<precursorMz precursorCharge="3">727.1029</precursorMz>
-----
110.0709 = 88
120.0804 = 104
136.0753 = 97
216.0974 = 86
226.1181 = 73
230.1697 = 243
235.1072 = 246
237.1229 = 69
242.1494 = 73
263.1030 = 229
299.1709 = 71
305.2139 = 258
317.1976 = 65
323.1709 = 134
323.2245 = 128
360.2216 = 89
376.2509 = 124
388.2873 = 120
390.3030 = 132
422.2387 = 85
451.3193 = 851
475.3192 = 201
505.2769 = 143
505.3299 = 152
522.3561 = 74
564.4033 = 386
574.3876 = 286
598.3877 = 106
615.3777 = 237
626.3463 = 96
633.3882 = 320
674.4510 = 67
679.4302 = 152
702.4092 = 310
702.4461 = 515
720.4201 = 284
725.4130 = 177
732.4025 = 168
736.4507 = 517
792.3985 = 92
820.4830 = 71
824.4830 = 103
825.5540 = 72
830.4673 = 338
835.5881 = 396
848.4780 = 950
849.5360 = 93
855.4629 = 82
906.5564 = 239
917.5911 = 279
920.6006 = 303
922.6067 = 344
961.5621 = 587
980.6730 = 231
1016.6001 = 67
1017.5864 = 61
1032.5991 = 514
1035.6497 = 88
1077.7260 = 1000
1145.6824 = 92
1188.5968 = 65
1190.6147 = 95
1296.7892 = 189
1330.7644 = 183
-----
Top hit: [TMTpro]-LSQSQLALQGLGDLK[TMTpro] - 99%
Modifications: a TMTpro tag on the N-terminus and a TMTpro tag on K15
Elemental formula: C84[13C]14H169N21[15N]4O29
Share of listed intensity explained: 50%
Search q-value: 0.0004
Protein: Histidine--tRNA ligase, mitochondrial (Hars2, Q99KK9)
Residues: 289-303
Taxon: Mus musculus
Neutral mass: 2178.287 Da
Order taken from the database: L1-S2
Fragment assignments: int(SQ) (216.10), int(QL) (242.15), int(LQG) (299.17), tag ion (305.21), a1 (390.30), y1 (451.32), b2 (505.33), y2 (564.40), b3-H2O (615.38), b3 (633.39), y3 (679.43), b4-H2O (702.41), b4 (720.42), y4 (736.45), a5 (820.48), b5-H2O (830.47), b5 (848.48), y5 (849.54), y6 (906.56), b6 (961.56), y7-H2O (1016.60), y7-NH3 (1017.59), b7 (1032.60), b8 (1145.68), b10 (1330.76)

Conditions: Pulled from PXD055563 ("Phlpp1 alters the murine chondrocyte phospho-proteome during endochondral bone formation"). The biological source of the sample is Mus musculus. Recorded for this sample: material: chondrocytes; extract: total protein (unenriched); fraction: 01. Proteins were cut into peptides with trypsin. For these measurements the instrument was Orbitrap Fusion Lumos.